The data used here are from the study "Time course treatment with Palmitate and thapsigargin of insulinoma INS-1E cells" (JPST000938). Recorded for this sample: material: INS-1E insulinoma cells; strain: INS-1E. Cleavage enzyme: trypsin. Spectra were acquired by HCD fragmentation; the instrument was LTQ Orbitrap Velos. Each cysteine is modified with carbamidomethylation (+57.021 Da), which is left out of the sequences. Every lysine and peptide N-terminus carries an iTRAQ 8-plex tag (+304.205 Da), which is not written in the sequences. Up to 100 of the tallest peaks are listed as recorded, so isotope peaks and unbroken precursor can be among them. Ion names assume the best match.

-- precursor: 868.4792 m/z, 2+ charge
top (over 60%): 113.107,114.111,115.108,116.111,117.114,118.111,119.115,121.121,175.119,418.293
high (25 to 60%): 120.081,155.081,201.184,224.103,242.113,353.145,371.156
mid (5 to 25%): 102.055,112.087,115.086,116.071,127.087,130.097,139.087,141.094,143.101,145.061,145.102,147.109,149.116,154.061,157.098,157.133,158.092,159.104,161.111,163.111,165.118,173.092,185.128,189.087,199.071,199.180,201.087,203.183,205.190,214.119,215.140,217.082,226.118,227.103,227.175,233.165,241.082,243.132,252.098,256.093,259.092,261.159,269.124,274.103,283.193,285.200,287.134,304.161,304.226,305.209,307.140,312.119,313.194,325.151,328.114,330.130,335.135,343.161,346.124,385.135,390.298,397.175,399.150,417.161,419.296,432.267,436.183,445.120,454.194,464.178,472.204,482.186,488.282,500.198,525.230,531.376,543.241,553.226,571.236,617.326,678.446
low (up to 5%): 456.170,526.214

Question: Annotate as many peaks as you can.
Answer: 175.119 y1 +R, 304.161 y2 +E, 488.282 y4 +AI, 617.326 y5 +E, 418.293 b1 +I, 531.376 b2 +L, 678.446 b3 +F, 158.092 y1-17, 287.134 y2-17, 390.298 a1, 102.055 imm(E), 112.087 imm(R-17), 305.209 whole tag, 113.107 reporter, 114.111 reporter, 115.108 reporter, 116.111 reporter, 117.114 reporter, 118.111 reporter, 119.115 reporter, 121.121 reporter, 419.296 b1+i

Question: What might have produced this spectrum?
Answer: ILFAPGSEEAIER
Confidence: confident

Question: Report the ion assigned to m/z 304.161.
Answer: You are looking at y2 at m/z 304.161, which corresponds to the last 2 residues (ER), charge 1+.

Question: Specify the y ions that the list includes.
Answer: y1, y2, y4 and y5.

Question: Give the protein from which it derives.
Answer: Kinesin-like protein KIF1A (Kif1a, F1M4A4, Rattus norvegicus), residues 433 to 445.

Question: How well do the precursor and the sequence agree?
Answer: The mass error is -1.2 ppm, as the calculated m/z is 868.4802.